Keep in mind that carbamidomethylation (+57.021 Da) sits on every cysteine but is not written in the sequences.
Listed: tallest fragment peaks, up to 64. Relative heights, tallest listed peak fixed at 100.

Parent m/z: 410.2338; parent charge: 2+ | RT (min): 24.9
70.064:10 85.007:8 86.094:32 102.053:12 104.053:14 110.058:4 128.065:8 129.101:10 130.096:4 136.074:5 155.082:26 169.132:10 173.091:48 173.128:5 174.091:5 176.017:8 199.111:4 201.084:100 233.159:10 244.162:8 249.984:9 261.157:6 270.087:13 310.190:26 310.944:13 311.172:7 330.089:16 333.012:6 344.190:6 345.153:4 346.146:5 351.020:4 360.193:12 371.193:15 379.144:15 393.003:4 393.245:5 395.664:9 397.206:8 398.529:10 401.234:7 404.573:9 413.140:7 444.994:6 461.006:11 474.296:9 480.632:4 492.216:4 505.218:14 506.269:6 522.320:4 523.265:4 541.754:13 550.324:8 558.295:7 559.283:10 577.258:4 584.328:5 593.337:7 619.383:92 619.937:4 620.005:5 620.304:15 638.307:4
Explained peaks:
- y(4), 522.320
- y(5), 619.383
- y(5) 2+, 310.190
- b(2), 201.084
- b(4), 397.206
- y(1)-H2O, 129.101
- a(2), 173.091
- Imm-P, 70.064
- Imm-L/I, 86.094
- Imm-E, 102.053
- Imm-Y, 136.074
Suggested sequence: AEPVIYK (fair)

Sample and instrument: Derived from Morus alba. The sample: material: suspension culture cells; extract: total protein, phenol extraction, tryptic digest; treatment: control (unelicited); time: 24 h. Digest: trypsin. For these measurements the instrument was 6550 iFunnel Q-TOF LC/MS and fragmentation was done by CID.